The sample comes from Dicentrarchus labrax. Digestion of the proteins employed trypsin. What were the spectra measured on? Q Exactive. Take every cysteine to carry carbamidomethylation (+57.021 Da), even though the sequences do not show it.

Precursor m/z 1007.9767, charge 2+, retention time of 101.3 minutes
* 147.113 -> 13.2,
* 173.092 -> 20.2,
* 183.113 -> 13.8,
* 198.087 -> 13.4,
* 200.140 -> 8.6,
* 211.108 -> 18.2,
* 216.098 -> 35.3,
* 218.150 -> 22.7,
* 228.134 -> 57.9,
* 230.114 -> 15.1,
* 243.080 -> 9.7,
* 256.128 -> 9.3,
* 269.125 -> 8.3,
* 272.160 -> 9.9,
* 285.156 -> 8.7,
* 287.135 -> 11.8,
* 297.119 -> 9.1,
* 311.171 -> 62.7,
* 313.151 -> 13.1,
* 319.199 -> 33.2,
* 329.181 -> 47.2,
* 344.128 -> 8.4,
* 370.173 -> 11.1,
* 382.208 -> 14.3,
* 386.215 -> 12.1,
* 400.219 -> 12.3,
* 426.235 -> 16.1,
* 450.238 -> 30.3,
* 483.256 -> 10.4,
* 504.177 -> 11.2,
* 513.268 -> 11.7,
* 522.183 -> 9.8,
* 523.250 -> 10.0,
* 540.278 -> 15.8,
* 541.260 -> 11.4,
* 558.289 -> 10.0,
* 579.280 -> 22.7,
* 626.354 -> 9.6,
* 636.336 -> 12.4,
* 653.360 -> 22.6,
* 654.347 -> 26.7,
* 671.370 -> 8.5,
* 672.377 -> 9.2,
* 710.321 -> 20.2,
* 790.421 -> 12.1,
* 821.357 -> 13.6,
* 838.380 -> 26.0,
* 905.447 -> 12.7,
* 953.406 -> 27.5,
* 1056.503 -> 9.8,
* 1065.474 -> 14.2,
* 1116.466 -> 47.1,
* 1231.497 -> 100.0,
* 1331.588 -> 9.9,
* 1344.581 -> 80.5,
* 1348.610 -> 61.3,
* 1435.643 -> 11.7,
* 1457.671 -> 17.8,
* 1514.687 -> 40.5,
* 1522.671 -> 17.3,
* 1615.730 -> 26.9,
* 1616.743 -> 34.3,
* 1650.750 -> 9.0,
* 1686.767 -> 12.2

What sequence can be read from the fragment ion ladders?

Neutral mass 2013.939 Da (precursor m/z 1007.9767, 2+).

With water plus a proton (19.018) as the starting point, the y ladder from the C-terminus reads:
y1 147.113: +128.095 = K
y2 218.150: +71.037 = A
y3 319.199: +101.049 = T
y4 450.238: +131.039 = M
y5 579.280: +129.042 = E
y6 710.321: +131.041 = M
y7 838.380: +128.059 = Q
y8 953.406: +115.026 = D
y9 1116.466: +163.060 = Y
y10 1231.497: +115.031 = D
y11 1344.581: +113.084 = L/I
y12 1457.671: +113.090 = L/I
y13 1514.687: +57.016 = G
y14 1615.730: +101.043 = T
y15 1686.767: +71.037 = A
Final y -> MH+: 328.18 = a gap of unknown composition

b ladder as read from the N-terminus, with a proton (1.007) as the base:
b2 228.134: +227.127 = a gap consistent with A + R, or L/I + N, or Q + V
b3 329.181: +101.047 = T
b4 400.219: +71.038 = A
b6 558.289: +158.070 = a gap consistent with A + S, or G + T
b7 671.370: +113.081 = L/I

The steps fix {227.127}TATGLLDYDQMEMTAK, where a mass stands for residues that they leave open. Read L as L or I.

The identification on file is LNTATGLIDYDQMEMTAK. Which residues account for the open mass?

- LN: calculated 227.127, observed 227.127
The whole peptide comes to 2013.939 Da, against 2013.939 measured.

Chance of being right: 99%
Peak annotations: 147.113 -> y1, 173.092 -> internal-TA, 198.087 -> internal-NT-H2O, 200.140 -> a2, 211.108 -> b2-NH3, 216.098 -> internal-NT, 218.150 -> y2, 228.134 -> b2, 230.114 -> internal-ATG, 269.125 -> internal-NTA-H2O, 272.160 -> internal-TGL, 287.135 -> internal-NTA, 311.171 -> b3-H2O, 319.199 -> y3, 329.181 -> b3, 382.208 -> b4-H2O, 400.219 -> b4, 450.238 -> y4, 483.256 -> b5-H2O, 504.177 -> internal-DQME, 522.183 -> internal-DYDQ, 540.278 -> b6-H2O, 541.260 -> b6-NH3, 558.289 -> b6, 579.280 -> y5, 653.360 -> b7-H2O, 654.347 -> b7-NH3, 671.370 -> b7, 710.321 -> y6, 821.357 -> y7-NH3, 838.380 -> y7, 953.406 -> y8, 1116.466 -> y9, 1231.497 -> y10, 1344.581 -> y11, 1457.671 -> y12, 1514.687 -> y13, 1615.730 -> y14, 1616.743 -> y14 13C, 1686.767 -> y15